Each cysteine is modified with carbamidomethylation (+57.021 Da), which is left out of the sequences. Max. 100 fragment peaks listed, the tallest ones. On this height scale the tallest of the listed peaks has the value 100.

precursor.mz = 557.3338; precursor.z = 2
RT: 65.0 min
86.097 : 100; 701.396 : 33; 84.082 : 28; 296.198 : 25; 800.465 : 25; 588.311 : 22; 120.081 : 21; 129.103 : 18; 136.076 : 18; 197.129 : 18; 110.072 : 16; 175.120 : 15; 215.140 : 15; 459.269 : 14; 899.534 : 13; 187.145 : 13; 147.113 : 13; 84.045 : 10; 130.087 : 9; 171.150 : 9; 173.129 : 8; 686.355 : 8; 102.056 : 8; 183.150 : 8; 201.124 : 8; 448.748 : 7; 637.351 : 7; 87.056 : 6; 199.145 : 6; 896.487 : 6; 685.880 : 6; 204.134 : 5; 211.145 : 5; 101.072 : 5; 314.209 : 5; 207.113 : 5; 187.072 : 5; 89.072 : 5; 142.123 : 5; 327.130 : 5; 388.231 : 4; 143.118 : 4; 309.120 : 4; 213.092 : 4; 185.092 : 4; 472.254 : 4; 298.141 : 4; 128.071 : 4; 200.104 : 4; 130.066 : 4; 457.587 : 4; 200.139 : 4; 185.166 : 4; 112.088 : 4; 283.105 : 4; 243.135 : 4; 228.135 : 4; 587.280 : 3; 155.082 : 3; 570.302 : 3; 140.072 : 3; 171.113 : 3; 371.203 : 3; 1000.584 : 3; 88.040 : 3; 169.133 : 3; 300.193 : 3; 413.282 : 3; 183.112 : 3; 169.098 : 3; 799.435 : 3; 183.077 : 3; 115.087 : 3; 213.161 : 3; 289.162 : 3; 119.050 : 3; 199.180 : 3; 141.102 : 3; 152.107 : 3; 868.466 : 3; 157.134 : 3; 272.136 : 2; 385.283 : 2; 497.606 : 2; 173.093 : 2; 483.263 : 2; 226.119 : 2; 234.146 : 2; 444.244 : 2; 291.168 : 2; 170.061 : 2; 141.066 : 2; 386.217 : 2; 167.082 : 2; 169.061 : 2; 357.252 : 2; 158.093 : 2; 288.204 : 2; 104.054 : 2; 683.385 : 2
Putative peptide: LTVVLEAVNR
ID confidence: 99%
Modifications: none | Elemental formula: C49H88N14O15 | Calculated monoisotopic mass: 1112.6554 Da | Intensity explained: 56% | Backbone bonds with an ion: 9 of 9 | Source protein: Gamma-parvin (PARVG, Q9HBI0) | Protein positions: 106-115
Fragment ions: 84.045 -> imm(E-H2O); 86.097 -> imm(L/I); 87.056 -> imm(N); 102.056 -> imm(E); 112.088 -> imm(R-NH3); 143.118 -> int(AV-CO); 158.093 -> y1-NH3; 171.113 -> int(AV); 171.150 -> int(VV-CO); 173.129 -> int(TV-CO); 175.120 -> y1; 183.112 -> int(TV-H2O); 185.166 -> int(VL-CO); 187.145 -> a2; 197.129 -> b2-H2O; 199.145 -> int(VV); 201.124 -> int(TV); 213.161 -> int(VL); 215.140 -> b2; 243.135 -> int(LE); 272.136 -> y2-NH3; 289.162 -> y2; 296.198 -> b3-H2O; 300.193 -> int(TVV); 314.209 -> b3; 371.203 -> y3-NH3; 385.283 -> a4; 388.231 -> y3; 413.282 -> b4; 459.269 -> y4; 570.302 -> y5-H2O; 588.311 -> y5; 683.385 -> y6-H2O; 701.396 -> y6; 800.465 -> y7; 899.534 -> y8; 1000.584 -> y9
Probable second peptide in the scan: ETNLDSLPLVDTHSK, 3+, precursor 556.95. Ions: 147.113 -> y1; 234.146 -> y2; 472.254 -> y4; 587.280 -> y5; 799.435 -> y7; 896.487 -> y8

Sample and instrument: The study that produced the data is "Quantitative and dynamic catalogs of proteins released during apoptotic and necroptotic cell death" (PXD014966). The sample originates from Homo sapiens. Recorded for this sample: time: 7 h; method: label-free. Proteolysis: trypsin. Fragmentation method: HCD.